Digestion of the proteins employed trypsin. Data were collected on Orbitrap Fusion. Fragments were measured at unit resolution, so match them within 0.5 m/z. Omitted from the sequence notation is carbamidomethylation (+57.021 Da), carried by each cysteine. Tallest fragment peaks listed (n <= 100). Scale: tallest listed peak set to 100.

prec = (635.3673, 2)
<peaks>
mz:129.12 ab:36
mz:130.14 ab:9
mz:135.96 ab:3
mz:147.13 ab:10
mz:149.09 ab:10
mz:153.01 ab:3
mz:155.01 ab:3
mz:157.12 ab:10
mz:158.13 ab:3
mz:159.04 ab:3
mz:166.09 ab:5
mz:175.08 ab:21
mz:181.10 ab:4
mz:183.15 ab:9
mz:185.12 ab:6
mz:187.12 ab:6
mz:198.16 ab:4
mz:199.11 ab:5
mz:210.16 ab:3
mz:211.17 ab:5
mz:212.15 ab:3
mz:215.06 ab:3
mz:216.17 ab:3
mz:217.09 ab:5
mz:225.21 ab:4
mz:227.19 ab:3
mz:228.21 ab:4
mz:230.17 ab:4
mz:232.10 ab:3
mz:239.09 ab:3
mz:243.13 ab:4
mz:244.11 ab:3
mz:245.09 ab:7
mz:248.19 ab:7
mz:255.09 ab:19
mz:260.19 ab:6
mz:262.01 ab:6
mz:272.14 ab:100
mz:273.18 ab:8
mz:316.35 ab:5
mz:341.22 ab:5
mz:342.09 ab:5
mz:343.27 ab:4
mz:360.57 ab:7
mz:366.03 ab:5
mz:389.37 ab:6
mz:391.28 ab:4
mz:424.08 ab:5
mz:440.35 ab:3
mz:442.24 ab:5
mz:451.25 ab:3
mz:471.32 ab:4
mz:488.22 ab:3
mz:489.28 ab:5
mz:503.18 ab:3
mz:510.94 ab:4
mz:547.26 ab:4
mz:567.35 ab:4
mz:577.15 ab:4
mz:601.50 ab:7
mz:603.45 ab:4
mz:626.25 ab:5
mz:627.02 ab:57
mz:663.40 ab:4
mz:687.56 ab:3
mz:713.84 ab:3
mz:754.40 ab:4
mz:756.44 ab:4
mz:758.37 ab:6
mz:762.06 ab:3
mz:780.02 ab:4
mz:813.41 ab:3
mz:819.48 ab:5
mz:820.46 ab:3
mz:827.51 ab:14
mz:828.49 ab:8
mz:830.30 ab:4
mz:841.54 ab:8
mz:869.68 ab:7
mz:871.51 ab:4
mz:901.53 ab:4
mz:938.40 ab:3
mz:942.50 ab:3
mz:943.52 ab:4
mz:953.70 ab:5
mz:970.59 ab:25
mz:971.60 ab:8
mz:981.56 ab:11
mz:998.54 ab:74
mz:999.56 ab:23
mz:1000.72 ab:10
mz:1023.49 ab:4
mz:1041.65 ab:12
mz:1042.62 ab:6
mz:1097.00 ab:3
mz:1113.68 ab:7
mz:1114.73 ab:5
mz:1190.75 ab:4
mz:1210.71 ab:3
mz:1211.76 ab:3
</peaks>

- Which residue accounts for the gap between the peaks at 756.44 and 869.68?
  The two peaks differ by 113.24; this matches leucine or isoleucine (L/I), residue mass 113.08.

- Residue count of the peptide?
  Peptide length = 11 residues.

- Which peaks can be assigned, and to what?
  y2 272.14, b9 998.54, a1 129.12, a9 970.59, b9+i 999.56, y1 175.08, y2-NH3 255.09, b9-NH3 981.56, y1-H2O 157.12, y10 1113.68, b8 869.68, y5 601.50, a3 341.22, y10+i 1114.73, b7 756.44, y8 901.53, b4 440.35, y7-NH3 813.41

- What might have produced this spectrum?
  RLVAQTSLEPR (99%)

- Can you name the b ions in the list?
  b4, b7, b8 and b9.

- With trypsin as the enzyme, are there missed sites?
  1 left uncut: after R1.